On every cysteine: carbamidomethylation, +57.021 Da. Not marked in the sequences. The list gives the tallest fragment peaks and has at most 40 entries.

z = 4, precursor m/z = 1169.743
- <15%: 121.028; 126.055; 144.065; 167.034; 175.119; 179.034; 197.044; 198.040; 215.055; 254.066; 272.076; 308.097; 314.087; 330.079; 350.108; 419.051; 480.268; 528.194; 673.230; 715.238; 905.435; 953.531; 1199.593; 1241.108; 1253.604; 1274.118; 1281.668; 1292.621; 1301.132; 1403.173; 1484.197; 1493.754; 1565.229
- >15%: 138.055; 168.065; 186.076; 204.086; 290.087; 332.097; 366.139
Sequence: N(+2277.79)ISEGFSGIPDNVDAAFALPAHR, probability 0.90
PTMs: an N-glycan of composition HexNAc5Hex4NeuGc2 on N1
Theoretical neutral mass: 4674.9601 Da
Bonds covered: 5 of 22
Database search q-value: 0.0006
Measured neutral mass: 4674.943 Da
Interpreted peaks:
ox HexNAc fragment 138.055
ox HexNAc fragment 144.065
ox HexNAc-2H2O 168.065
y1 175.119
ox HexNAc-H2O 186.076
ox HexNAc 204.086
ox NeuGc-H2O 290.087
ox NeuGc 308.097
ox HexHexNAc 366.139
y4 480.268
ox Hex2HexNAc 528.194
b9 905.435
y9 953.531
Y0++ 1199.593
y12 1281.668
Y1++ 1301.132
y14 1493.754

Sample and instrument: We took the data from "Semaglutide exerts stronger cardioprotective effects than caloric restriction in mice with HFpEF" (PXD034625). Sample organism: Mus musculus. Digestion: trypsin. Fragmentation = HCD.